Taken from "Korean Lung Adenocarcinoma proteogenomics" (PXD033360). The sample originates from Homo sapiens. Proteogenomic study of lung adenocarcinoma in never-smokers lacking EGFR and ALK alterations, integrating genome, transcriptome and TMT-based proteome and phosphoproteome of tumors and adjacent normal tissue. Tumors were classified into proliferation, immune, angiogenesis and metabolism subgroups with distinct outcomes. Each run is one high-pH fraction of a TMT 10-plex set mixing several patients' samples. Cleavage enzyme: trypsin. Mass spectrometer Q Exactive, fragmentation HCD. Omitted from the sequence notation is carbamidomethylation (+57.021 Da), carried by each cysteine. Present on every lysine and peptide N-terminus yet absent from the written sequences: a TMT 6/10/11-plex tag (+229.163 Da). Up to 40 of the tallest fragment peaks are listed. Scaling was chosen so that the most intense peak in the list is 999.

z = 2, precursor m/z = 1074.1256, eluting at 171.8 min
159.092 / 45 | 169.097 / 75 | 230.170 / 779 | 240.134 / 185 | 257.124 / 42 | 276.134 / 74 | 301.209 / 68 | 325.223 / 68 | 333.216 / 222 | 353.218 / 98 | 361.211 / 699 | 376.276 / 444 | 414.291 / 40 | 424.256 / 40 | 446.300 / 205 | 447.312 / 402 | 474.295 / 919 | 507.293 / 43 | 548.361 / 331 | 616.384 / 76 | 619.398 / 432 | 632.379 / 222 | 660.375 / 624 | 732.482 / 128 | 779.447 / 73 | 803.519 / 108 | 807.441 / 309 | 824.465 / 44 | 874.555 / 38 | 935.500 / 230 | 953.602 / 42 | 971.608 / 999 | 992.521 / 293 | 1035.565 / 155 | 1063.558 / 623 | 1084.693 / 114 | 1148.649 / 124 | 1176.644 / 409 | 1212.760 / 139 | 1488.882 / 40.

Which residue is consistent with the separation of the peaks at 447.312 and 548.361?
With a residue mass of 101.048, threonine (T) matches the gap of 101.049.

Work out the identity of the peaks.
y1 at 376.276, y2 at 447.312, y3 at 548.361, y4 at 619.398, y5 at 732.482, y6 at 803.519, y7 at 874.555, y8 at 971.608, y9 at 1084.693, y11 at 1212.760, b1 at 361.211, b2 at 474.295, b3 at 660.375, b4 at 807.441, b5 at 935.500, b6 at 992.521, b7 at 1063.558, b8 at 1176.644, y8-H2O at 953.602, a1 at 333.216, a2 at 446.300, a3 at 632.379, a4 at 779.447, a7 at 1035.565, a8 at 1148.649, int(PA) at 169.097, int(PAA) at 240.134, int(QGA) at 257.124, int(FQ) at 276.134, int(AIPA) at 353.218, int(PAAIA) at 424.256, immonium W at 159.092, whole tag at 230.170

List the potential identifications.
  MLWFQGAIPAAIATAK - confident

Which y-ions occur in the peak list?
y1, y2, y3, y4, y5, y6, y7, y8, y9 and y11.

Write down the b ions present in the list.
b1, b2, b3, b4, b5, b6, b7 and b8.